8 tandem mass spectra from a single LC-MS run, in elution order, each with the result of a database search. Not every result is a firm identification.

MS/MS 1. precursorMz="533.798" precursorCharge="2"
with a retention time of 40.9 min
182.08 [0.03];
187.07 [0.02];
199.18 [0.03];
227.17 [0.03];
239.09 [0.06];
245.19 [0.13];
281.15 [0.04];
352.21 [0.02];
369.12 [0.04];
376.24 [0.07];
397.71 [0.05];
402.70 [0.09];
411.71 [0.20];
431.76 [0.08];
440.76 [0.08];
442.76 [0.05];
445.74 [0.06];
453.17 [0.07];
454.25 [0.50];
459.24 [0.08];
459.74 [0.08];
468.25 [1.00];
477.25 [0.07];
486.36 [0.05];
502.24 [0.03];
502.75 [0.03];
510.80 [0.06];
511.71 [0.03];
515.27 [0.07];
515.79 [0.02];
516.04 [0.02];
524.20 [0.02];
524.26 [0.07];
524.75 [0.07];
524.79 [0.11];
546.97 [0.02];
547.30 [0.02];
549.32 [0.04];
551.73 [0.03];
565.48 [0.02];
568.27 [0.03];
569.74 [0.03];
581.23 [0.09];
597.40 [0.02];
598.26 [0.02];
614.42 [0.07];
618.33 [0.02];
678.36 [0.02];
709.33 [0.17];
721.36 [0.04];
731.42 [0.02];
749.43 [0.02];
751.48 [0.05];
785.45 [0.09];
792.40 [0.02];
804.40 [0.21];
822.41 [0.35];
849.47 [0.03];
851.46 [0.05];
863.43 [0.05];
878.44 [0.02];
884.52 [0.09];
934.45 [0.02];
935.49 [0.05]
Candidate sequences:
1. GEEHQKILL [99%]
Source protein: Leucine-rich repeat serine/threonine-protein kinase 2 (LRRK2, Q5S007) | Neutral mass: 1065.581 Da
Fragment ions:
182.08 [0.03] = n/a;
187.07 [0.02] = b2;
199.18 [0.03] = n/a;
227.17 [0.03] = y2-H2O;
239.09 [0.06] = n/a;
245.19 [0.13] = y2;
281.15 [0.04] = n/a;
352.21 [0.02] = n/a;
369.12 [0.04] = n/a;
376.24 [0.07] = y6++;
397.71 [0.05] = n/a;
402.70 [0.09] = b7-H2O++;
411.71 [0.20] = b7++;
431.76 [0.08] = y7-H2O++;
440.76 [0.08] = y7++;
442.76 [0.05] = n/a;
445.74 [0.06] = n/a;
453.17 [0.07] = b4;
454.25 [0.50] = n/a;
459.24 [0.08] = b8-H2O++;
459.74 [0.08] = b8-NH3++;
468.25 [1.00] = b8++;
477.25 [0.07] = n/a;
486.36 [0.05] = y4;
502.24 [0.03] = n/a;
502.75 [0.03] = n/a;
510.80 [0.06] = n/a;
511.71 [0.03] = n/a;
515.27 [0.07] = n/a;
515.79 [0.02] = n/a;
516.04 [0.02] = n/a;
524.20 [0.02] = n/a;
524.26 [0.07] = n/a;
524.75 [0.07] = n/a;
524.79 [0.11] = prec-H2O++;
546.97 [0.02] = n/a;
547.30 [0.02] = n/a;
549.32 [0.04] = n/a;
551.73 [0.03] = n/a;
565.48 [0.02] = n/a;
568.27 [0.03] = n/a;
569.74 [0.03] = n/a;
581.23 [0.09] = b5;
597.40 [0.02] = y5-NH3;
598.26 [0.02] = n/a;
614.42 [0.07] = y5;
618.33 [0.02] = n/a;
678.36 [0.02] = n/a;
709.33 [0.17] = b6;
721.36 [0.04] = n/a;
731.42 [0.02] = n/a;
749.43 [0.02] = n/a;
751.48 [0.05] = y6;
785.45 [0.09] = n/a;
792.40 [0.02] = n/a;
804.40 [0.21] = b7-H2O;
822.41 [0.35] = b7;
849.47 [0.03] = n/a;
851.46 [0.05] = n/a;
863.43 [0.05] = n/a;
878.44 [0.02] = n/a;
884.52 [0.09] = n/a;
934.45 [0.02] = n/a;
935.49 [0.05] = b8

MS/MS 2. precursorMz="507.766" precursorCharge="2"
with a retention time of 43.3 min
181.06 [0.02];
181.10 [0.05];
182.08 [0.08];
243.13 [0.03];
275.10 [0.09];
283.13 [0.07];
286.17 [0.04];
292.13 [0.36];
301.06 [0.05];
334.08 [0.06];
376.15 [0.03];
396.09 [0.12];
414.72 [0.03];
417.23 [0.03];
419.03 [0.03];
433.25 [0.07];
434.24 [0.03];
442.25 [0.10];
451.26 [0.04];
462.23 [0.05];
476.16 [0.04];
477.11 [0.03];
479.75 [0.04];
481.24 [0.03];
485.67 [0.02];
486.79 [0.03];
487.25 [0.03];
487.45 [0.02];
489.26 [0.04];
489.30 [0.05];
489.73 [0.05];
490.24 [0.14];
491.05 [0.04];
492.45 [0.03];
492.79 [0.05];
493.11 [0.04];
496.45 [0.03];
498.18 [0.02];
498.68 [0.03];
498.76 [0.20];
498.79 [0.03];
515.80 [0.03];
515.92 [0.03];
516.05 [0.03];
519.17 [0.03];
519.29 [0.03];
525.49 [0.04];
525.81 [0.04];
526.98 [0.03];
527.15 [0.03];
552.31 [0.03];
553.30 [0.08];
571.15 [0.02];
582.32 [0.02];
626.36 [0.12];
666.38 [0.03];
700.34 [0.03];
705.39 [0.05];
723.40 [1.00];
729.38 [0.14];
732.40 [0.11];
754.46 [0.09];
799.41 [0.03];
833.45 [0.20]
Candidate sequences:
1. YQGLKAATY [99%]
Source protein: Ectonucleotide pyrophosphatase/phosphodiesterase family member 3 (ENPP3, O14638) | Neutral mass: 1013.517 Da
Fragment ions:
181.06 [0.02] = n/a;
181.10 [0.05] = n/a;
182.08 [0.08] = y1;
243.13 [0.03] = n/a;
275.10 [0.09] = b2-NH3;
283.13 [0.07] = y2;
286.17 [0.04] = n/a;
292.13 [0.36] = b2;
301.06 [0.05] = n/a;
334.08 [0.06] = n/a;
376.15 [0.03] = n/a;
396.09 [0.12] = n/a;
414.72 [0.03] = n/a;
417.23 [0.03] = b8++;
419.03 [0.03] = n/a;
433.25 [0.07] = n/a;
434.24 [0.03] = a4;
442.25 [0.10] = n/a;
451.26 [0.04] = n/a;
462.23 [0.05] = b4;
476.16 [0.04] = n/a;
477.11 [0.03] = n/a;
479.75 [0.04] = n/a;
481.24 [0.03] = n/a;
485.67 [0.02] = n/a;
486.79 [0.03] = n/a;
487.25 [0.03] = n/a;
487.45 [0.02] = n/a;
489.26 [0.04] = n/a;
489.30 [0.05] = n/a;
489.73 [0.05] = n/a;
490.24 [0.14] = n/a;
491.05 [0.04] = n/a;
492.45 [0.03] = n/a;
492.79 [0.05] = n/a;
493.11 [0.04] = n/a;
496.45 [0.03] = n/a;
498.18 [0.02] = n/a;
498.68 [0.03] = n/a;
498.76 [0.20] = prec-H2O++;
498.79 [0.03] = n/a;
515.80 [0.03] = n/a;
515.92 [0.03] = n/a;
516.05 [0.03] = n/a;
519.17 [0.03] = n/a;
519.29 [0.03] = n/a;
525.49 [0.04] = n/a;
525.81 [0.04] = n/a;
526.98 [0.03] = n/a;
527.15 [0.03] = n/a;
552.31 [0.03] = n/a;
553.30 [0.08] = y5;
571.15 [0.02] = n/a;
582.32 [0.02] = n/a;
626.36 [0.12] = n/a;
666.38 [0.03] = y6;
700.34 [0.03] = n/a;
705.39 [0.05] = y7-H2O;
723.40 [1.00] = y7;
729.38 [0.14] = n/a;
732.40 [0.11] = b7;
754.46 [0.09] = n/a;
799.41 [0.03] = n/a;
833.45 [0.20] = b8

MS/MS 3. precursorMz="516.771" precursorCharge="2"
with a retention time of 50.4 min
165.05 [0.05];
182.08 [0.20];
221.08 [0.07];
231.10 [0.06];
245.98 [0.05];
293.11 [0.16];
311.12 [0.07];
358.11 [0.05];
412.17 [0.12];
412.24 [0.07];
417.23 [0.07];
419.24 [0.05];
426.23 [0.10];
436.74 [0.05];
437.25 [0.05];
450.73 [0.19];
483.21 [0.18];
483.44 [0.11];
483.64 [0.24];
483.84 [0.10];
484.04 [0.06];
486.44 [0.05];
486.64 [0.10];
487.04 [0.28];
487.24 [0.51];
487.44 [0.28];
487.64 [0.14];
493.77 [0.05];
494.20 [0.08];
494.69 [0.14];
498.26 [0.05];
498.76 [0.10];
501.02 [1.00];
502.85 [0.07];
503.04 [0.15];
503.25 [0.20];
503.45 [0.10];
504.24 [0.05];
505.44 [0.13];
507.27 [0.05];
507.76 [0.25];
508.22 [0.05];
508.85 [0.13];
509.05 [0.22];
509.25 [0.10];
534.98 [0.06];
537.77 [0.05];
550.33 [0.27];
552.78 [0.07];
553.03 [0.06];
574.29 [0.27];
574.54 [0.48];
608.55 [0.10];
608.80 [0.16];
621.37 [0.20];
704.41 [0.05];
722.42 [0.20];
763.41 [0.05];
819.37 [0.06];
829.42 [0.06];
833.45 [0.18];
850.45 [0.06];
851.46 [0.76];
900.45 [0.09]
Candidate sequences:
1. VSHLIATEY [99%]
Source protein: Methionine--tRNA ligase, cytoplasmic (MARS1, P56192) | Neutral mass: 1031.527 Da
Fragment ions:
165.05 [0.05] = n/a;
182.08 [0.20] = y1;
221.08 [0.07] = n/a;
231.10 [0.06] = n/a;
245.98 [0.05] = n/a;
293.11 [0.16] = y2-H2O;
311.12 [0.07] = y2;
358.11 [0.05] = n/a;
412.17 [0.12] = y3;
412.24 [0.07] = n/a;
417.23 [0.07] = b8-H2O++;
419.24 [0.05] = b4-H2O;
426.23 [0.10] = b8++;
436.74 [0.05] = n/a;
437.25 [0.05] = b4;
450.73 [0.19] = n/a;
483.21 [0.18] = y4;
483.44 [0.11] = n/a;
483.64 [0.24] = n/a;
483.84 [0.10] = n/a;
484.04 [0.06] = n/a;
486.44 [0.05] = n/a;
486.64 [0.10] = n/a;
487.04 [0.28] = n/a;
487.24 [0.51] = n/a;
487.44 [0.28] = n/a;
487.64 [0.14] = n/a;
493.77 [0.05] = n/a;
494.20 [0.08] = n/a;
494.69 [0.14] = n/a;
498.26 [0.05] = n/a;
498.76 [0.10] = n/a;
501.02 [1.00] = n/a;
502.85 [0.07] = n/a;
503.04 [0.15] = n/a;
503.25 [0.20] = n/a;
503.45 [0.10] = n/a;
504.24 [0.05] = n/a;
505.44 [0.13] = n/a;
507.27 [0.05] = n/a;
507.76 [0.25] = prec-H2O++;
508.22 [0.05] = n/a;
508.85 [0.13] = n/a;
509.05 [0.22] = n/a;
509.25 [0.10] = n/a;
534.98 [0.06] = n/a;
537.77 [0.05] = n/a;
550.33 [0.27] = b5;
552.78 [0.07] = n/a;
553.03 [0.06] = n/a;
574.29 [0.27] = n/a;
574.54 [0.48] = n/a;
608.55 [0.10] = n/a;
608.80 [0.16] = n/a;
621.37 [0.20] = b6;
704.41 [0.05] = b7-H2O;
722.42 [0.20] = b7;
763.41 [0.05] = n/a;
819.37 [0.06] = n/a;
829.42 [0.06] = n/a;
833.45 [0.18] = b8-H2O;
850.45 [0.06] = n/a;
851.46 [0.76] = b8;
900.45 [0.09] = n/a

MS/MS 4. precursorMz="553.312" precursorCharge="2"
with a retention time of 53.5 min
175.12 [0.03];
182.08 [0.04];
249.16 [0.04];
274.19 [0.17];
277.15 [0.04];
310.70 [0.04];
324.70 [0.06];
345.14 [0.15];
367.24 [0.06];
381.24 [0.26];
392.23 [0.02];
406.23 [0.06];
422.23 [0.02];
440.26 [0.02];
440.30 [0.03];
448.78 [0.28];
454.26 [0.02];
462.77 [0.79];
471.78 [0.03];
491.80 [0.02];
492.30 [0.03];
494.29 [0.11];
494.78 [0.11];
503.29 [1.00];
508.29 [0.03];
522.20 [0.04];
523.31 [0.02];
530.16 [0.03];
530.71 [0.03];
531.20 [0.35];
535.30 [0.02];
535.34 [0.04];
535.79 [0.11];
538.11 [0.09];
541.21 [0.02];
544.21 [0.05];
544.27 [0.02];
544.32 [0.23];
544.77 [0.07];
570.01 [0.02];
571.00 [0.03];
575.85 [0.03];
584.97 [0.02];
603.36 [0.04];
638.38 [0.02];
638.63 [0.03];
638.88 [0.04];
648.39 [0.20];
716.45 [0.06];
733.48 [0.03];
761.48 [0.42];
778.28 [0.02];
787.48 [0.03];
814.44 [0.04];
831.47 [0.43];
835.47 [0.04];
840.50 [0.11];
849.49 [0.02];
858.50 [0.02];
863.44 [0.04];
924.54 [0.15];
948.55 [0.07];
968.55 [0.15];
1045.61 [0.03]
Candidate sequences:
1. HQRIILYY [99%]
Source protein: Collagen alpha-1(XV) chain (COL15A1, P39059) | Neutral mass: 1104.609 Da
Fragment ions:
175.12 [0.03] = n/a;
182.08 [0.04] = y1;
249.16 [0.04] = n/a;
274.19 [0.17] = n/a;
277.15 [0.04] = n/a;
310.70 [0.04] = n/a;
324.70 [0.06] = b5++;
345.14 [0.15] = y2;
367.24 [0.06] = n/a;
381.24 [0.26] = b6++;
392.23 [0.02] = n/a;
406.23 [0.06] = n/a;
422.23 [0.02] = b3;
440.26 [0.02] = n/a;
440.30 [0.03] = n/a;
448.78 [0.28] = n/a;
454.26 [0.02] = b7-NH3++;
462.77 [0.79] = b7++;
471.78 [0.03] = n/a;
491.80 [0.02] = n/a;
492.30 [0.03] = n/a;
494.29 [0.11] = n/a;
494.78 [0.11] = n/a;
503.29 [1.00] = n/a;
508.29 [0.03] = n/a;
522.20 [0.04] = n/a;
523.31 [0.02] = n/a;
530.16 [0.03] = n/a;
530.71 [0.03] = n/a;
531.20 [0.35] = n/a;
535.30 [0.02] = n/a;
535.34 [0.04] = n/a;
535.79 [0.11] = n/a;
538.11 [0.09] = n/a;
541.21 [0.02] = n/a;
544.21 [0.05] = n/a;
544.27 [0.02] = n/a;
544.32 [0.23] = n/a;
544.77 [0.07] = n/a;
570.01 [0.02] = n/a;
571.00 [0.03] = n/a;
575.85 [0.03] = n/a;
584.97 [0.02] = n/a;
603.36 [0.04] = n/a;
638.38 [0.02] = n/a;
638.63 [0.03] = n/a;
638.88 [0.04] = n/a;
648.39 [0.20] = b5;
716.45 [0.06] = n/a;
733.48 [0.03] = a6;
761.48 [0.42] = b6;
778.28 [0.02] = n/a;
787.48 [0.03] = n/a;
814.44 [0.04] = n/a;
831.47 [0.43] = n/a;
835.47 [0.04] = n/a;
840.50 [0.11] = y6;
849.49 [0.02] = n/a;
858.50 [0.02] = n/a;
863.44 [0.04] = n/a;
924.54 [0.15] = b7;
948.55 [0.07] = n/a;
968.55 [0.15] = y7;
1045.61 [0.03] = n/a
Likely interfering peptide: RLAVYIDRV, charge 2, m/z 552.83; its peaks: 274.19 -> y2, 440.30 -> b4, 603.36 -> b5, 716.45 -> b6, 831.47 -> b7, 835.47 -> y7, 948.55 -> y8

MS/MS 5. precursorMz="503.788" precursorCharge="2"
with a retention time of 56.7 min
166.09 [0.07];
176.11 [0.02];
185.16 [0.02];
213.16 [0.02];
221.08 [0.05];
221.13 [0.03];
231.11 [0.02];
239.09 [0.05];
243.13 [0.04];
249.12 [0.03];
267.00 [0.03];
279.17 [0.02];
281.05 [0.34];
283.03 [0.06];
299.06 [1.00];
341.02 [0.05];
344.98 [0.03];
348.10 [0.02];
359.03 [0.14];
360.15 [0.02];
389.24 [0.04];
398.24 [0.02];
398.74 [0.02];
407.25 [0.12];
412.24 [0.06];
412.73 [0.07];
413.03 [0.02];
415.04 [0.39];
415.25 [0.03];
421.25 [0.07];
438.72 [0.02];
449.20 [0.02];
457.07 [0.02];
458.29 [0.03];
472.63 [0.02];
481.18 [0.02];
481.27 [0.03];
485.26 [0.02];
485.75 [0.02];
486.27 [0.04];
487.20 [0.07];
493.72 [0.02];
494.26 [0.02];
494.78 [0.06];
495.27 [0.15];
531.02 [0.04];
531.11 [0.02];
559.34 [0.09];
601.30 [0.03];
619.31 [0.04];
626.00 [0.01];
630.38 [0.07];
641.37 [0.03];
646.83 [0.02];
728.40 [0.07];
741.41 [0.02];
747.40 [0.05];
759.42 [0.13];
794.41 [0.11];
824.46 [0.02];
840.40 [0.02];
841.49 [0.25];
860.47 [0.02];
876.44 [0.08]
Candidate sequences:
1. VLSRANSLF [98%]
Source protein: Signal peptidase complex subunit 3 (SPCS3, P61009) | Neutral mass: 1005.561 Da
Fragment ions:
166.09 [0.07] = y1;
176.11 [0.02] = n/a;
185.16 [0.02] = a2;
213.16 [0.02] = b2;
221.08 [0.05] = n/a;
221.13 [0.03] = n/a;
231.11 [0.02] = n/a;
239.09 [0.05] = n/a;
243.13 [0.04] = n/a;
249.12 [0.03] = n/a;
267.00 [0.03] = n/a;
279.17 [0.02] = y2;
281.05 [0.34] = n/a;
283.03 [0.06] = n/a;
299.06 [1.00] = n/a;
341.02 [0.05] = n/a;
344.98 [0.03] = n/a;
348.10 [0.02] = n/a;
359.03 [0.14] = n/a;
360.15 [0.02] = n/a;
389.24 [0.04] = n/a;
398.24 [0.02] = n/a;
398.74 [0.02] = n/a;
407.25 [0.12] = n/a;
412.24 [0.06] = b8-H2O++;
412.73 [0.07] = b8-NH3++;
413.03 [0.02] = n/a;
415.04 [0.39] = n/a;
415.25 [0.03] = n/a;
421.25 [0.07] = b8++;
438.72 [0.02] = n/a;
449.20 [0.02] = n/a;
457.07 [0.02] = n/a;
458.29 [0.03] = n/a;
472.63 [0.02] = n/a;
481.18 [0.02] = n/a;
481.27 [0.03] = n/a;
485.26 [0.02] = n/a;
485.75 [0.02] = n/a;
486.27 [0.04] = n/a;
487.20 [0.07] = n/a;
493.72 [0.02] = n/a;
494.26 [0.02] = n/a;
494.78 [0.06] = prec-H2O++;
495.27 [0.15] = prec-NH3++;
531.02 [0.04] = n/a;
531.11 [0.02] = n/a;
559.34 [0.09] = n/a;
601.30 [0.03] = n/a;
619.31 [0.04] = n/a;
626.00 [0.01] = n/a;
630.38 [0.07] = n/a;
641.37 [0.03] = b6;
646.83 [0.02] = n/a;
728.40 [0.07] = b7;
741.41 [0.02] = n/a;
747.40 [0.05] = n/a;
759.42 [0.13] = n/a;
794.41 [0.11] = y7;
824.46 [0.02] = b8-NH3;
840.40 [0.02] = n/a;
841.49 [0.25] = b8;
860.47 [0.02] = n/a;
876.44 [0.08] = n/a
Likely interfering peptide: FTEAGLKEL, charge 2, m/z 504.27; its peaks: 249.12 -> b2, 389.24 -> y3, 449.20 -> b4, 559.34 -> y5, 619.31 -> b6, 630.38 -> y6, 747.40 -> b7, 759.42 -> y7, 860.47 -> y8, 876.44 -> b8

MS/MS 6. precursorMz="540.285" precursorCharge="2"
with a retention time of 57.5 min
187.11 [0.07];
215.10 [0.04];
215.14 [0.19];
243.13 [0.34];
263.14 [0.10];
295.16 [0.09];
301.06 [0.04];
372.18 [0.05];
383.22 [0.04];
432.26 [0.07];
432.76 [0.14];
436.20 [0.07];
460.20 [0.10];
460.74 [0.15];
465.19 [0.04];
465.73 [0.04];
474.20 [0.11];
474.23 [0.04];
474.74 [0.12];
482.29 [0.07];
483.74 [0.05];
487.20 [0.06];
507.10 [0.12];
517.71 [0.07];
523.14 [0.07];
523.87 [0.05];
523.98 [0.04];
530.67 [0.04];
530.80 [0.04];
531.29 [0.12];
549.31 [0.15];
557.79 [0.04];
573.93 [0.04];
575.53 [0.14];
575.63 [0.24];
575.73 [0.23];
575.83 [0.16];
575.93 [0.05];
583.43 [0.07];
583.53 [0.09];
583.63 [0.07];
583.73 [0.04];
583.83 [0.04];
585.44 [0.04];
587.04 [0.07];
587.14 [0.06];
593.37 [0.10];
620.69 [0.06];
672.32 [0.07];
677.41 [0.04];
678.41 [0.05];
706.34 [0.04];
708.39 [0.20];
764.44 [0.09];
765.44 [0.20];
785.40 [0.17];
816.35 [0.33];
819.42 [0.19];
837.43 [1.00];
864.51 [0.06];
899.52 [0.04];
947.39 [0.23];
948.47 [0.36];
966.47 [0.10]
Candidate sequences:
1. IEEDGKLYL [50%]
2. LEEDGKLYL [50%]
Mass alone cannot separate the I and L versions.
Neutral mass: 1078.555 Da
Fragment ions (best match):
187.11 [0.07] = n/a;
215.10 [0.04] = n/a;
215.14 [0.19] = a2;
243.13 [0.34] = b2;
263.14 [0.10] = n/a;
295.16 [0.09] = y2;
301.06 [0.04] = n/a;
372.18 [0.05] = b3;
383.22 [0.04] = n/a;
432.26 [0.07] = n/a;
432.76 [0.14] = n/a;
436.20 [0.07] = n/a;
460.20 [0.10] = n/a;
460.74 [0.15] = n/a;
465.19 [0.04] = n/a;
465.73 [0.04] = b8-H2O++;
474.20 [0.11] = n/a;
474.23 [0.04] = n/a;
474.74 [0.12] = b8++;
482.29 [0.07] = n/a;
483.74 [0.05] = y8++;
487.20 [0.06] = b4;
507.10 [0.12] = n/a;
517.71 [0.07] = n/a;
523.14 [0.07] = n/a;
523.87 [0.05] = n/a;
523.98 [0.04] = n/a;
530.67 [0.04] = n/a;
530.80 [0.04] = n/a;
531.29 [0.12] = n/a;
549.31 [0.15] = n/a;
557.79 [0.04] = n/a;
573.93 [0.04] = n/a;
575.53 [0.14] = n/a;
575.63 [0.24] = n/a;
575.73 [0.23] = n/a;
575.83 [0.16] = n/a;
575.93 [0.05] = n/a;
583.43 [0.07] = n/a;
583.53 [0.09] = n/a;
583.63 [0.07] = n/a;
583.73 [0.04] = n/a;
583.83 [0.04] = n/a;
585.44 [0.04] = n/a;
587.04 [0.07] = n/a;
587.14 [0.06] = n/a;
593.37 [0.10] = y5;
620.69 [0.06] = n/a;
672.32 [0.07] = b6;
677.41 [0.04] = n/a;
678.41 [0.05] = n/a;
706.34 [0.04] = n/a;
708.39 [0.20] = y6;
764.44 [0.09] = n/a;
765.44 [0.20] = n/a;
785.40 [0.17] = b7;
816.35 [0.33] = n/a;
819.42 [0.19] = y7-H2O;
837.43 [1.00] = y7;
864.51 [0.06] = n/a;
899.52 [0.04] = n/a;
947.39 [0.23] = n/a;
948.47 [0.36] = n/a;
966.47 [0.10] = y8

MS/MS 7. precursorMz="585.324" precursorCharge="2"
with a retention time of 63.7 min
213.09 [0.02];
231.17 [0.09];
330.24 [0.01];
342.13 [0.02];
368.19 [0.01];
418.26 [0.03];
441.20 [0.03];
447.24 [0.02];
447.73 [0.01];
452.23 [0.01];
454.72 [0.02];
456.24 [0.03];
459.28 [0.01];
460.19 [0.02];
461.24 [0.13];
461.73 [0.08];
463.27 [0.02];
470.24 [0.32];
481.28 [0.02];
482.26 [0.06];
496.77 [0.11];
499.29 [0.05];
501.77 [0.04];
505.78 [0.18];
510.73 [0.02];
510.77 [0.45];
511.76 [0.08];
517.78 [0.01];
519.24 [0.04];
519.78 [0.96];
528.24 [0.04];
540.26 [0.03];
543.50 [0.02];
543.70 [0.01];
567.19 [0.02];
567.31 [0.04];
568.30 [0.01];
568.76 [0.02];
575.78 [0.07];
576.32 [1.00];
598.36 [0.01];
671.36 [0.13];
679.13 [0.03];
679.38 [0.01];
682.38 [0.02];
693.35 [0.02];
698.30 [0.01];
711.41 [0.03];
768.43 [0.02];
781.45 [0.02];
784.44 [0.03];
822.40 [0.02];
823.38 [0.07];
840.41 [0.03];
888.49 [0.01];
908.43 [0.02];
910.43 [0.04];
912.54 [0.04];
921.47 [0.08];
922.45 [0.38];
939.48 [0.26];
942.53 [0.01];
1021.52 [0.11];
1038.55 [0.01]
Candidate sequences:
1. QEKLPDEVVL [99%]
Source protein: F-box only protein 11 (FBXO11, Q86XK2) | Neutral mass: 1168.633 Da
Fragment ions:
213.09 [0.02] = int(PD);
231.17 [0.09] = y2;
330.24 [0.01] = y3;
342.13 [0.02] = int(PDE);
368.19 [0.01] = b3-H2O;
418.26 [0.03] = n/a;
441.20 [0.03] = int(PDEV);
447.24 [0.02] = n/a;
447.73 [0.01] = n/a;
452.23 [0.01] = n/a;
454.72 [0.02] = n/a;
456.24 [0.03] = n/a;
459.28 [0.01] = y4;
460.19 [0.02] = n/a;
461.24 [0.13] = b8-H2O++;
461.73 [0.08] = b8-NH3++;
463.27 [0.02] = n/a;
470.24 [0.32] = b8++;
481.28 [0.02] = b4-H2O;
482.26 [0.06] = b4-NH3;
496.77 [0.11] = n/a;
499.29 [0.05] = b4;
501.77 [0.04] = n/a;
505.78 [0.18] = n/a;
510.73 [0.02] = n/a;
510.77 [0.45] = b9-H2O++;
511.76 [0.08] = n/a;
517.78 [0.01] = n/a;
519.24 [0.04] = n/a;
519.78 [0.96] = b9++;
528.24 [0.04] = n/a;
540.26 [0.03] = int(PDEVV);
543.50 [0.02] = n/a;
543.70 [0.01] = n/a;
567.19 [0.02] = n/a;
567.31 [0.04] = n/a;
568.30 [0.01] = n/a;
568.76 [0.02] = n/a;
575.78 [0.07] = n/a;
576.32 [1.00] = prec-H2O++;
598.36 [0.01] = n/a;
671.36 [0.13] = y6;
679.13 [0.03] = n/a;
679.38 [0.01] = n/a;
682.38 [0.02] = n/a;
693.35 [0.02] = b6-H2O;
698.30 [0.01] = n/a;
711.41 [0.03] = n/a;
768.43 [0.02] = n/a;
781.45 [0.02] = n/a;
784.44 [0.03] = y7;
822.40 [0.02] = b7-H2O;
823.38 [0.07] = b7-NH3;
840.41 [0.03] = b7;
888.49 [0.01] = n/a;
908.43 [0.02] = n/a;
910.43 [0.04] = n/a;
912.54 [0.04] = y8;
921.47 [0.08] = b8-H2O;
922.45 [0.38] = b8-NH3;
939.48 [0.26] = b8;
942.53 [0.01] = n/a;
1021.52 [0.11] = b9-NH3;
1038.55 [0.01] = b9

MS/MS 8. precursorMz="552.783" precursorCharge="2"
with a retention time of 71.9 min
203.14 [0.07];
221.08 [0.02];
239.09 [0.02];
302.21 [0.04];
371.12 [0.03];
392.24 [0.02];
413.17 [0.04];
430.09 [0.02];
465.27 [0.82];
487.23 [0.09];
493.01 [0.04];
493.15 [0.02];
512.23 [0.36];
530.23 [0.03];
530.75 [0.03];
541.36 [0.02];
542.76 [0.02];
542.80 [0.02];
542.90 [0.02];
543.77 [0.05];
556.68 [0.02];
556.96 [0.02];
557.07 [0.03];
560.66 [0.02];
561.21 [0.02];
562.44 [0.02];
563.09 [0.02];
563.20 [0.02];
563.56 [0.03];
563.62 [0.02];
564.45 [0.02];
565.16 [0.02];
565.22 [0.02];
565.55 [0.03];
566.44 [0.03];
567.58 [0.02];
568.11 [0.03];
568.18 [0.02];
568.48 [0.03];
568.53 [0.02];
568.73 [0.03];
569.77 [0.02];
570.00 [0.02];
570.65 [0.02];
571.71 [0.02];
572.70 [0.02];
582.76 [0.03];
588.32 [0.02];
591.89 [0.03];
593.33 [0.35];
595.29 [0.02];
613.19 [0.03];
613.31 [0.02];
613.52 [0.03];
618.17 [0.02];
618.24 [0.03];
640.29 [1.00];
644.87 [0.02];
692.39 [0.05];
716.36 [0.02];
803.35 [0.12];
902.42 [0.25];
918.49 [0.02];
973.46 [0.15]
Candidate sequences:
1. GEPEVQYVAL [99%]
Source protein: AP-2 complex subunit beta (AP2B1, P63010) | Neutral mass: 1103.551 Da
Fragment ions:
203.14 [0.07] = y2;
221.08 [0.02] = n/a;
239.09 [0.02] = n/a;
302.21 [0.04] = y3;
371.12 [0.03] = n/a;
392.24 [0.02] = n/a;
413.17 [0.04] = b4;
430.09 [0.02] = n/a;
465.27 [0.82] = y4;
487.23 [0.09] = n/a;
493.01 [0.04] = n/a;
493.15 [0.02] = n/a;
512.23 [0.36] = b5;
530.23 [0.03] = n/a;
530.75 [0.03] = n/a;
541.36 [0.02] = n/a;
542.76 [0.02] = n/a;
542.80 [0.02] = n/a;
542.90 [0.02] = n/a;
543.77 [0.05] = prec-H2O++;
556.68 [0.02] = n/a;
556.96 [0.02] = n/a;
557.07 [0.03] = n/a;
560.66 [0.02] = n/a;
561.21 [0.02] = n/a;
562.44 [0.02] = n/a;
563.09 [0.02] = n/a;
563.20 [0.02] = n/a;
563.56 [0.03] = n/a;
563.62 [0.02] = n/a;
564.45 [0.02] = n/a;
565.16 [0.02] = n/a;
565.22 [0.02] = n/a;
565.55 [0.03] = n/a;
566.44 [0.03] = n/a;
567.58 [0.02] = n/a;
568.11 [0.03] = n/a;
568.18 [0.02] = n/a;
568.48 [0.03] = n/a;
568.53 [0.02] = n/a;
568.73 [0.03] = n/a;
569.77 [0.02] = n/a;
570.00 [0.02] = n/a;
570.65 [0.02] = n/a;
571.71 [0.02] = n/a;
572.70 [0.02] = n/a;
582.76 [0.03] = n/a;
588.32 [0.02] = n/a;
591.89 [0.03] = n/a;
593.33 [0.35] = y5;
595.29 [0.02] = n/a;
613.19 [0.03] = n/a;
613.31 [0.02] = n/a;
613.52 [0.03] = n/a;
618.17 [0.02] = n/a;
618.24 [0.03] = n/a;
640.29 [1.00] = b6;
644.87 [0.02] = n/a;
692.39 [0.05] = y6;
716.36 [0.02] = int(PEVQYV);
803.35 [0.12] = b7;
902.42 [0.25] = b8;
918.49 [0.02] = y8;
973.46 [0.15] = b9

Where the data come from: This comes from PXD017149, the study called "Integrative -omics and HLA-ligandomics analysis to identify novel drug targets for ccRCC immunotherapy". This one is from Homo sapiens. HLA ligandomics of clear cell renal cell carcinoma tumors, paired non-tumor kidney tissue and benign tissues was used to find tumor-exclusive HLA-presented peptides. These were intersected with ccRCC-enriched pathway genes from transcriptomics to propose immunotherapy targets. The sample: material: tumor tissue; clinical group: clear cell renal cell carcinoma; extract: HLA class I peptides (W6/32 immunoprecipitation). The workflow contained no protease digestion step. Precursors were fragmented using CID; instrument: LTQ Orbitrap.